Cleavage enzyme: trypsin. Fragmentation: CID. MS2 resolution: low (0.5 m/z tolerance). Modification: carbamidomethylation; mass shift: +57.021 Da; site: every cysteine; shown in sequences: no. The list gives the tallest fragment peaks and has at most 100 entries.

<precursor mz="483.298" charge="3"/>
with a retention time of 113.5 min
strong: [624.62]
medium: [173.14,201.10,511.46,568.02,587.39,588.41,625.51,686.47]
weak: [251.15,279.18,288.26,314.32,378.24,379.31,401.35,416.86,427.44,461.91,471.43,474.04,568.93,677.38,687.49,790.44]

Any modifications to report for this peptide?
No modification to report.

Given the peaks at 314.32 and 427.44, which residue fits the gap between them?
Delta = 113.12; match: leucine or isoleucine (L/I) (residue mass 113.08).

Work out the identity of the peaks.
288.26 is y2 +LR, 587.39 is y4 +LW, 461.91 is y7²⁺ +HPT, 511.46 is y8²⁺ +V, 568.02 is y9²⁺ +L, 624.62 is y10²⁺ +L, 416.86 is y10³⁺, 201.10 is b2 +SL, 314.32 is b3 +L, 427.44 is b4 +L, 173.14 is a2

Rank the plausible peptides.
SLLLVHPTLWLR
Confidence: 0.99

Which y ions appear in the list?
y2, y4, y7, y8, y9 and y10.

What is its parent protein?
CRAL-TRIO domain-containing protein (A0A8W8P1S2), residues 1696 to 1707; number of other genes with the same peptide: 2.

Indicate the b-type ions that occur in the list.
b2, b3 and b4.

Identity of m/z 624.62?
m/z 624.62 is assigned as y10²⁺, that is, the last 10 residues (LLVHPTLWLR), charge 2+.